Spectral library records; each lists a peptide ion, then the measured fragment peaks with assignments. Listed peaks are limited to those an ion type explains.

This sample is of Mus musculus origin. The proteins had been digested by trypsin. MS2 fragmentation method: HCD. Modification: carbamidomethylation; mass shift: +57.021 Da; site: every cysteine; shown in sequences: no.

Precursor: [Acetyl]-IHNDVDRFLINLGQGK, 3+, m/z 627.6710
130.086 = 7 y(1)-NH3 | 147.113 = 12 y(1) | 186.123 = 8 y(2)-H2O
187.109 = 5 y(2)-NH3 | 204.134 = 36 y(2) | 265.165 = 11 a(2)
275.150 = 25 b(2)-H2O | 293.158 = 10 b(2) | 314.182 = 5 y(3)-H2O
315.165 = 9 y(3)-NH3 | 332.194 = 5 y(3) | 389.216 = 16 y(4)
502.300 = 7 y(5) | 511.246 = 4 b(8)-H2O^2 | 567.785 = 7 b(9)-H2O^2
573.342 = 11 y(10)^2 | 575.973 = 33 y(15)^3 | 599.314 = 5 y(6)-NH3
616.339 = 16 y(6) | 621.666 = 35 precursor-H2O^3 | 680.388 = 15 y(12)^2
681.347 = 11 b(11)-H2O^2 | 690.351 = 5 b(11)^2 | 729.422 = 9 y(7)
737.905 = 13 y(13)^2 | 766.405 = 4 b(13)-H2O^2 | 785.917 = 5 y(14)-H2O^2
786.412 = 20 y(14)-NH3^2 | 794.926 = 100 y(14)^2 | 863.455 = 15 y(15)^2
Estimated confidence: 85%

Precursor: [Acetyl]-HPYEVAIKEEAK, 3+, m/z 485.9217
102.055 = 12 imm. E | 110.072 = 71 imm. H | 129.102 = 100 y(1)-H2O
130.086 = 28 y(1)-NH3 | 136.076 = 28 imm. Y | 147.113 = 46 y(1)
152.082 = 59 a(1) | 218.150 = 19 y(2) | 277.129 = 10 b(2)
458.229 = 8 y(4)-H2O | 476.235 = 16 y(4) | 479.912 = 9 precursor-H2O^3
569.229 = 11 b(4) | 604.327 = 18 y(5) | 638.840 = 15 y(11)^2
668.305 = 10 b(5) | 717.413 = 9 y(6) | 739.349 = 10 b(6)
788.443 = 12 y(7) | 1016.560 = 10 y(9)
Estimated confidence: 85%